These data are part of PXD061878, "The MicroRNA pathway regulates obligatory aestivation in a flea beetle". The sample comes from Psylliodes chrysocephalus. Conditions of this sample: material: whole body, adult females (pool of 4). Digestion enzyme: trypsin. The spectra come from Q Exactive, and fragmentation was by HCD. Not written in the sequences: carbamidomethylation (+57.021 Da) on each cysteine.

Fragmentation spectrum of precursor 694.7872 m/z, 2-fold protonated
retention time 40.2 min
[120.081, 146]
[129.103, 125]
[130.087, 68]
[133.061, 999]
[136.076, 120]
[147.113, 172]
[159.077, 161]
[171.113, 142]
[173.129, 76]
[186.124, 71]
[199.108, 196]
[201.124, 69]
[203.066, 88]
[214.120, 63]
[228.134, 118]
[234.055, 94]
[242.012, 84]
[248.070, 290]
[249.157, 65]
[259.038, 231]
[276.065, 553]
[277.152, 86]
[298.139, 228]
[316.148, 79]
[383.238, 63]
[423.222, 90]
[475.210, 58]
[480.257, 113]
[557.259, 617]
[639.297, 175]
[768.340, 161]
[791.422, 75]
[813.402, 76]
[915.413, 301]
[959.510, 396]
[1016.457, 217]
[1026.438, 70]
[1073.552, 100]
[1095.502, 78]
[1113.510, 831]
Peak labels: 120.08 -> imm F, 129.10 -> y1-H2O, 130.09 -> y1-NH3, 147.11 -> y1, 171.11 -> internal PT-CO, 199.11 -> internal PT, 248.07 -> a2, 276.07 -> b2, 423.22 -> y3, 557.26 -> y9^2+, 639.30 -> y5, 768.34 -> y6, 915.41 -> y7, 1016.46 -> y8, 1095.50 -> y9-H2O, 1113.51 -> y9
Rank 1: DCPTFESEFEK
Estimated confidence: 99%
Lower-ranked matches: none
Calculated mass: 1387.5602 Da
Error: -0.3 ppm
Share of listed intensity explained: 54%
Bonds covered: 7 of 10
Source protein: Uncharacterized protein (PSYICH_LOCUS2394, A0A9P0CLK4)
Residues: 70-80
Species: Psylliodes chrysocephalus
Neutral mass: 1387.560 Da